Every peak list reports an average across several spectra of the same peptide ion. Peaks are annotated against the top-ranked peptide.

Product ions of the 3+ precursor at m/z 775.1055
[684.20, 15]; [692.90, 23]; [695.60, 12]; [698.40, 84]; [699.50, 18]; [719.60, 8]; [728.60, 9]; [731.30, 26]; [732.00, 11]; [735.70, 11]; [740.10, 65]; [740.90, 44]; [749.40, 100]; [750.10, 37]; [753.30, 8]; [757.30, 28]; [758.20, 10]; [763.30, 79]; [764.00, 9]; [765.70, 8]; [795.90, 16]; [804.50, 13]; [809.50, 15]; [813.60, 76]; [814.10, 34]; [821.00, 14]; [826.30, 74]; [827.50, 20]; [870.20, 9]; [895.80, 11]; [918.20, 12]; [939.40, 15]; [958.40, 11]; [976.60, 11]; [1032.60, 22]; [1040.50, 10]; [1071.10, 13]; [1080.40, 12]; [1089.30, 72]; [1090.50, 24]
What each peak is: y(6) 698.40, y(7) 826.30, y(8) 939.40, y(9) 1040.50, b(15)++ 692.90, b(16)++ 749.40, b(17)++ 813.60, b(21)++ 1032.60, b(22)++ 1089.30, y(6) M+1 699.50
Candidate: HLAAGALGGFISSTTLQPLDLLK
Posterior probability: 90%
Modified residues: none
Intensity explained: 45%
Protein match: Mitochondrial glycine transporter (SPAC823.10c, Q9P6N6)
Protein positions: 17-39
Species: Schizosaccharomyces pombe
Residues whose order the peaks leave open: H1-T14, P18-L21

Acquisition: The analysed material came from Schizosaccharomyces pombe. Fragmentation method: CID. Low-resolution MS/MS; allow 0.5 m/z on fragment masses.